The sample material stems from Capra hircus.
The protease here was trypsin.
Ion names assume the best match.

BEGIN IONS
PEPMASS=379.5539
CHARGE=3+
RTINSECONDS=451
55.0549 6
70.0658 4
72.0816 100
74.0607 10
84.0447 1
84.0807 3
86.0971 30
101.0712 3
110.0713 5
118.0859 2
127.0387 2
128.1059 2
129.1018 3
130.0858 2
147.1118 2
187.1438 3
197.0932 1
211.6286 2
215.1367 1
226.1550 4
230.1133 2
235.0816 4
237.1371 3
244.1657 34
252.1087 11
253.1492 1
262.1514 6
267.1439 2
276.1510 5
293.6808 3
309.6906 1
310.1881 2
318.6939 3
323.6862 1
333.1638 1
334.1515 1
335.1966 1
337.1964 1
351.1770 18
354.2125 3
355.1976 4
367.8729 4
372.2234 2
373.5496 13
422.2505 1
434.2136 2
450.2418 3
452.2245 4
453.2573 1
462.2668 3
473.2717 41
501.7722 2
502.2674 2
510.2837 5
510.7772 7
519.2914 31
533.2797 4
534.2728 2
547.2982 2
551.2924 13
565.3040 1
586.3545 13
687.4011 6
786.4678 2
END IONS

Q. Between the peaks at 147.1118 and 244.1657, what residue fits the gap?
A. It works out to 97.0539, which fits proline (P) (residue mass 97.0528).

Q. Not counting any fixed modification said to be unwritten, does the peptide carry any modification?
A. Nope.

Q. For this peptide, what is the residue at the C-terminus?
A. Lysine, written K.

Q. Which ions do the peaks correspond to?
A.
mz,ion
147.1118,y1 +K
74.0607,y1^2+
244.1657,y2 +P
372.2234,y3 +Q
473.2717,y4 +T
237.1371,y4^2+
586.3545,y5 +L
293.6808,y5^2+
687.4011,y6 +T
786.4678,y7 +V
462.2668,y8^2+ +H
519.2914,y9^2+ +N
351.1770,b3 +VNH
450.2418,b4 +V
551.2924,b5 +T
276.1510,b5^2+
129.1018,y1-18
130.0858,y1-17
226.1550,y2-18
354.2125,y3-18
355.1976,y3-17
335.1966,y6-18^2+
453.2573,y8-18^2+
510.2837,y9-18^2+
510.7772,y9-17^2+
197.0932,b2-17
333.1638,b3-18
334.1515,b3-17
533.2797,b5-18
534.2728,b5-17
267.1439,b5-18^2+
323.6862,b6-18^2+
422.2505,a4
373.5496,p-18^3+
187.1438,internal TL-28
215.1367,internal TL
230.1133,internal TQ
252.1087,internal NH
452.2245,internal NHVT
70.0658,imm P
72.0816,imm V
84.0447,imm Q-17
84.0807,imm K-17
86.0971,imm L/I
101.0712,imm Q
110.0713,imm H

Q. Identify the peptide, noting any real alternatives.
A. VNHVTLTQPK [firm]

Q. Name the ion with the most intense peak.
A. At m/z 72.0816: imm V, corresponding to the immonium ion of valine.

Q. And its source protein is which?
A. Immunoglobulin C1-set domain-containing protein (A0A8C2NNF7), residues 141 to 150 (not unique: other genes encoding it, 3).

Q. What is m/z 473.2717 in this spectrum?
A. Identity of m/z 473.2717: y4 - the last 4 residues (TQPK), charge 1+.

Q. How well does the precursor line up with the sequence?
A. Calculated m/z: 379.5523; error: +4.3 ppm.